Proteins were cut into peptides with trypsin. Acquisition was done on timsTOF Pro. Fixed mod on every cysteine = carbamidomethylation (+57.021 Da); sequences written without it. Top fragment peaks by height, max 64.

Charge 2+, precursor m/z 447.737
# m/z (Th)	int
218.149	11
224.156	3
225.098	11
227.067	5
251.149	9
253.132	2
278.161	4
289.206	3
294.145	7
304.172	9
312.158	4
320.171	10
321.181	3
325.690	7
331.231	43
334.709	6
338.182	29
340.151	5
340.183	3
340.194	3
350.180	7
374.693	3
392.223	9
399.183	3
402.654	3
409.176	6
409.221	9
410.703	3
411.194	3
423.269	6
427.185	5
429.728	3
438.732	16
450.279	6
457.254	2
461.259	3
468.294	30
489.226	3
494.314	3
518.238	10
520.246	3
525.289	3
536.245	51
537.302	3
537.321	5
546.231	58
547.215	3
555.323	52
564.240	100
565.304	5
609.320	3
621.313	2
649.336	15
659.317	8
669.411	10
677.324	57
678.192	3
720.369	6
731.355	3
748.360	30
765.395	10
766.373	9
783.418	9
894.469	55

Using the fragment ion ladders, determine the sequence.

With a charge of 2+, the precursor at m/z 447.737 amounts to 893.459 Da as a neutral molecule.

The y-ion series, read from the C-terminus, with a start of 19.018 (water plus a proton):
y2 218.149: +199.131 = possibly A + K
y3 331.231: +113.082 = L/I
y4 468.294: +137.063 = H
y5 555.323: +87.029 = S
The gap from the last y ion to the whole peptide (MH+) is 339.14, which corresponds to a stretch that the mass alone does not identify

We read the b series from the N-terminus, starting from a proton (1.007):
b? 227.067: +226.060 = a stretch that the mass alone does not identify
b? 340.151: +113.084 = L/I
b? 427.185: +87.034 = S
b? 564.240: +137.055 = H
b? 677.324: +113.084 = L/I
b? 748.360: +71.036 = A
Interval from the last b ion to the full peptide (MH+ less H2O): 128.10 = K

Putting the steps together: {226.060}LSHLAK. This is not a full sequence. L is written for L/I.

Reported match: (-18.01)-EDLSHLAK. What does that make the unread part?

Gap 226.060 -> (-18.01)-ED (226.059)
Calculated mass 893.461 Da; observed 893.459 Da.

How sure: probable, 85%
Assignments: y2 (218.149), internal SH (225.098), b2 (227.067), internal HL (251.149), y5++ (278.161), a3 (312.158), internal LSH-H2O (320.171), y3 (331.231), y6++ (334.709), internal LSH (338.182), b3 (340.151), y7++ (392.223), b4-H2O (409.176), internal SHLA (409.221), b4 (427.185), p-H2O++ (438.732), y4-H2O (450.279), y4 (468.294), a5 (536.245), y5-H2O (537.321), b5-H2O (546.231), y5 (555.323), b5 (564.240), b6-H2O (659.317), b6 (677.324), a7 (720.369), b7 (748.360), p (894.469)